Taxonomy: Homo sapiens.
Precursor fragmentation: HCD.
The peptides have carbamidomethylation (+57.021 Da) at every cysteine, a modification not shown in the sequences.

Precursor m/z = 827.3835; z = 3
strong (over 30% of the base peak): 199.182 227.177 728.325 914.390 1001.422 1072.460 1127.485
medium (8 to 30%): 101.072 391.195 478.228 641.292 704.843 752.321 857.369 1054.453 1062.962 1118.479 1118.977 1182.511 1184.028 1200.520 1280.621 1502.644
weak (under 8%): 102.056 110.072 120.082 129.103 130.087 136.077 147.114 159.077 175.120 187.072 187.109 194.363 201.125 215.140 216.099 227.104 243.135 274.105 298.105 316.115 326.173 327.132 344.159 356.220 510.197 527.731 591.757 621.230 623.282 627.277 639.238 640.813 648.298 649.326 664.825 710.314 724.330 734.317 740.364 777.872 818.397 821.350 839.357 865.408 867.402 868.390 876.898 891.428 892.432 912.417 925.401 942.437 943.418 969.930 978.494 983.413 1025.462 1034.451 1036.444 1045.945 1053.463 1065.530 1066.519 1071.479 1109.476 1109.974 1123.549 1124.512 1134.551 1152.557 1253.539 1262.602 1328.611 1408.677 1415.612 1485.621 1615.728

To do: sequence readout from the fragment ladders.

Precursor at m/z 827.3835 and 3+, hence neutral mass 2479.129 Da.

y series, reading in from the C-terminus, initial value water plus a proton (19.018):
y ion 391.195: +372.177 = perhaps W + W
y ion 478.228: +87.033 = S
y ion 641.292: +163.064 = Y
y ion 728.325: +87.033 = S
y ion 857.369: +129.044 = perhaps E
y ion 914.390: +57.021 = G
y ion 1001.422: +87.032 = S
y ion 1072.460: +71.038 = A
y ion 1200.520: +128.060 = Q
y ion 1415.612: +215.092 = a gap that fits N + T, or Q + S (order open)
y ion 1502.644: +87.032 = S
y ion 1615.728: +113.084 = L/I
Last y -> MH+ (whole peptide): 864.41 = residues left unassigned

The b ions, taken from the N-terminus, build up from a proton (1.007):
b2 227.177: +226.170 = perhaps L/I + L/I
b3 356.220: +129.043 = E
b ion 865.408: +509.188 = residues left unassigned
b ion 978.494: +113.086 = L/I
b ion 1065.530: +87.036 = S
b ion 1152.557: +87.027 = S
b ion 1280.621: +128.064 = Q
b ion 1408.677: +128.056 = Q

So far the sequence reads <226.170>E<509.188>LSSQQASG<129.044>SYS<372.177>, with masses in place of the unread parts. Mass does not tell L from I, so L stands for either.

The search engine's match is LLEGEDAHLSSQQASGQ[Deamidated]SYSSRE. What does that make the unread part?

226.170: LL, 226.168 by calculation
509.188: GEDAH, 509.187 by calculation
129.044: Q[Deamidated], 129.043 by calculation
372.177: SRE, 372.176 by calculation
Whole peptide: calculated 2479.110 Da, measured 2479.129.

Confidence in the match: high, 99%
Marked peaks: 199.182 -> a_2, 1001.422 -> y_9, 227.177 -> b_2, 1127.485 -> y_21 2+, 914.390 -> y_8, 1072.460 -> y_10, 728.325 -> y_6, 1118.977 -> y_21-NH3 2+, 1062.962 -> y_20 2+, 1054.453 -> y_10-H2O, 1118.479 -> y_21-H2O 2+, 478.228 -> y_4, 641.292 -> y_5, 1502.644 -> y_14, 1200.520 -> y_11, 857.369 -> y_7, 101.072 -> imm. Q, 1182.511 -> y_11-H2O, 1184.028 -> y_22 2+, 1280.621 -> b_12, 704.843 -> b_13 2+, 391.195 -> y_3, 243.135 -> int. LE, 591.757 -> y_11-H2O 2+, 356.220 -> b_3, 912.417 -> y_17 2+, 1065.530 -> b_10, 1615.728 -> y_15, 865.408 -> b_8, 623.282 -> y_5-H2O, 110.072 -> imm. H, 136.077 -> imm. Y, 839.357 -> y_7-H2O, 978.494 -> b_9, 983.413 -> y_9-H2O, 102.056 -> imm. E, 969.930 -> y_18 2+, 740.364 -> b_14 2+, 1415.612 -> y_13, 274.105 -> int. SGQ[Deamidated], 187.072 -> int. EG, 710.314 -> y_6-H2O, 1262.602 -> b_12-H2O, 868.390 -> b_17-NH3 2+, 640.813 -> b_12 2+, 1408.677 -> b_13, 1485.621 -> y_14-NH3, 1152.557 -> b_11, 201.125 -> int. LS, 215.140 -> int. LE-CO, 1134.551 -> b_11-H2O, 1034.451 -> y_19 2+, 216.099 -> int. SQ, 159.077 -> int. AS, 298.105 -> int. EGE-H2O, 344.159 -> int. SQQ, 527.731 -> y_10-H2O 2+, 316.115 -> int. EGE